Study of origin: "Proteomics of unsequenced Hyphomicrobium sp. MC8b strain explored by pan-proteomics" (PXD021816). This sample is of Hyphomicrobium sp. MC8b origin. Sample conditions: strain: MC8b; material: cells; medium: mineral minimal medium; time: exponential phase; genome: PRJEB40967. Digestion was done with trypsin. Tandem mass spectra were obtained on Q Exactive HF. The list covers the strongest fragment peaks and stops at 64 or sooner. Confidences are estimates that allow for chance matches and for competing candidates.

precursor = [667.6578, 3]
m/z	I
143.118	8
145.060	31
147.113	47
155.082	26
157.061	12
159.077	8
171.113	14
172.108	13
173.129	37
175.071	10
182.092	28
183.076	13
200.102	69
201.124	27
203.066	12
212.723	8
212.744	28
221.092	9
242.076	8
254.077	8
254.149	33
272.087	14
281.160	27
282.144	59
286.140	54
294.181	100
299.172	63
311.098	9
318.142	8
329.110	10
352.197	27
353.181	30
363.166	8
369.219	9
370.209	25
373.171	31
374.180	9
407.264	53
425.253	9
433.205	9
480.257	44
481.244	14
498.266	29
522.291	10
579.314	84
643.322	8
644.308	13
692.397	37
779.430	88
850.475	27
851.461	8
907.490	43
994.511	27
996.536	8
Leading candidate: QAVAQYGSSDSGASLGDIFK
Reliability: secure, 99%
Modifications: none; Theoretical neutral mass: 1999.9487 Da; Precursor error: +1.4 ppm; Backbone bonds with an ion: 14 of 19; From protein: 30S ribosomal protein S1 (rpsA, N0B8L6); Neutral mass: 1999.952 Da; Order taken from the database: Q1-A2, Y6-D10
Fragment assignments: 294.181 y2; 779.430 y7; 579.314 y5; 200.102 b2; 299.172 b3; 282.144 b3-NH3; 286.140 int(LGD); 407.264 y3; 147.113 y1; 480.257 b5-H2O; 907.490 y9; 692.397 y6; 173.129 int(SL-CO); 145.060 int(GS); 373.171 int(SLGD); 353.181 b4-NH3; 498.266 b5; 182.092 b2-H2O; 352.197 b4-H2O; 850.475 y8; 994.511 y10; 201.124 int(SL); 281.160 b3-H2O; 370.209 b4; 171.113 int(AV); 481.244 b5-NH3; 644.308 b6-NH3; 172.108 a2; 183.076 b2-NH3; 203.066 int(SD); 157.061 int(SS-H2O); 522.291 y4; 175.071 int(SS); 433.205 int(GDIF); 221.092 int(YG); 363.166 int(AQY); 643.322 b6-H2O; 159.077 int(AS); 143.118 int(AV-CO)